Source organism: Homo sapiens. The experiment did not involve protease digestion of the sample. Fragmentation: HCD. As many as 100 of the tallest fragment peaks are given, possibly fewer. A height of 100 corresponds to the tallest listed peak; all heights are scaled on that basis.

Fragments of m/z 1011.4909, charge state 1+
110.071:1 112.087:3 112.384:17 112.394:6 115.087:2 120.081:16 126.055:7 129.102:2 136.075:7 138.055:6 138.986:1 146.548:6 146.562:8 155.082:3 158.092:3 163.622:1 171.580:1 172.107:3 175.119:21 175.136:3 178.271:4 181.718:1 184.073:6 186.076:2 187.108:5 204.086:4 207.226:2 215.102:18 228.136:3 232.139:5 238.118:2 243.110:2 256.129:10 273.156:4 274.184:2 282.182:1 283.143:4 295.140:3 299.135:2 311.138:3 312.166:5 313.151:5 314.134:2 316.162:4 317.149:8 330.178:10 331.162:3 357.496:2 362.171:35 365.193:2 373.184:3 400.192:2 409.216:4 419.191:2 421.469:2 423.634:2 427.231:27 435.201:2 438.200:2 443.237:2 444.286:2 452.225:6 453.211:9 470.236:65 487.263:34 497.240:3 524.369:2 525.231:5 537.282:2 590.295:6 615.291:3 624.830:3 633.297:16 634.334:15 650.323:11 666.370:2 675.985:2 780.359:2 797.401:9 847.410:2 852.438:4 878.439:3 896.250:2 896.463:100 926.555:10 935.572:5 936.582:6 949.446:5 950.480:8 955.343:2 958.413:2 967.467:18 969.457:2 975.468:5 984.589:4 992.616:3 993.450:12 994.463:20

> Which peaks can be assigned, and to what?
896.463	y8
470.236	y5-NH3
362.171	b3
487.263	y5
175.119	y1
994.463	parent-NH3
215.102	b2
120.081	F immonium
633.297	y6-NH3
650.323	y6
256.129	PGT internal
797.401	y7
136.075	Y immonium
313.151	PGTG internal
232.139	y2
525.231	b4
187.108	a2
283.143	FY-CO internal
373.184	y4-NH3
112.087	R-NH3 immonium
155.082	PG internal
878.439	y8-H2O
497.240	a4
311.138	FY internal
419.191	YPGT internal
238.118	PGT-H2O internal
780.359	b7

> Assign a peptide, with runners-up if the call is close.
DVFYPGTGR, 99%

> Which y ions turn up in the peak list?
y1, y2, y5, y6, y7 and y8.

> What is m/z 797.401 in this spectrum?
The peak at m/z 797.401 is y7: the last 7 residues (FYPGTGR), charge 1+.

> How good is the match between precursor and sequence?
Against the calculated m/z of 1011.4894, the error is +1.5 ppm.

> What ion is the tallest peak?
m/z 896.463 is due to y8, that is, the last 8 residues (VFYPGTGR), charge 1+.